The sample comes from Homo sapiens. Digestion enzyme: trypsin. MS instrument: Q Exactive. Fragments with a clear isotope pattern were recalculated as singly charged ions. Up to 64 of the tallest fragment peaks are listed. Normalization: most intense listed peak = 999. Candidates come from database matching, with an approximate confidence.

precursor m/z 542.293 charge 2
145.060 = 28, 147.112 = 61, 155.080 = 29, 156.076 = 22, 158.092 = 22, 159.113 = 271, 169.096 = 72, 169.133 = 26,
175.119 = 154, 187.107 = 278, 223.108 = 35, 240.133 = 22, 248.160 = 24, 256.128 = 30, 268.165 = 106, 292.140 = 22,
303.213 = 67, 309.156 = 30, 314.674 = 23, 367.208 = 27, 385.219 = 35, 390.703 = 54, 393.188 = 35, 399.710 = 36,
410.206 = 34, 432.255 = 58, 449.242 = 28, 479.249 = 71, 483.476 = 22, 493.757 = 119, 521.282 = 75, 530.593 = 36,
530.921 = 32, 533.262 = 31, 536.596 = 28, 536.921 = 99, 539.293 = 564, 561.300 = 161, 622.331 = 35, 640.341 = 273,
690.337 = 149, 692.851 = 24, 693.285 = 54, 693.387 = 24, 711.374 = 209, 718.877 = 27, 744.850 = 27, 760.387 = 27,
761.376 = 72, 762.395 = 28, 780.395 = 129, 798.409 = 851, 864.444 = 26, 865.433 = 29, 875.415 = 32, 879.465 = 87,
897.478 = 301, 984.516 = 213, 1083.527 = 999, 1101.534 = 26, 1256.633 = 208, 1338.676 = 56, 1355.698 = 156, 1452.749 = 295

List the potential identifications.
VSVSATPGHTK
Confidence: near certain
Other candidates: nothing close

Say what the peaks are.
{"798.409": "y_8", "539.293": "y_5", "897.478": "y_9", "187.107": "b_2", "640.341": "y_6", "159.113": "a_2", "984.516": "y_10", "711.374": "y_7", "780.395": "y_8-18", "268.165": "b_3-18", "879.465": "y_9-18", "521.282": "y_5-18", "169.096": "b_2-18", "147.112": "y_1", "390.703": "y_8-18^2", "399.710": "y_8^2", "393.188": "TPGH internal", "385.219": "y_3", "622.331": "y_6-18", "256.128": "TPG internal", "155.080": "PG internal", "449.242": "y_9^2", "367.208": "y_3-18", "248.160": "y_2", "292.140": "PGH internal"}

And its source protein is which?
Large subunit GTPase 1 homolog (LSG1, Q9H089), residues 412 to 422.

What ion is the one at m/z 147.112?
The peak at m/z 147.112 is y_1: the last residue (K), charge 1+.

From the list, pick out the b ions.
b2.

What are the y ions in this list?
y1, y2, y3, y5, y6, y7, y8, y9 and y10.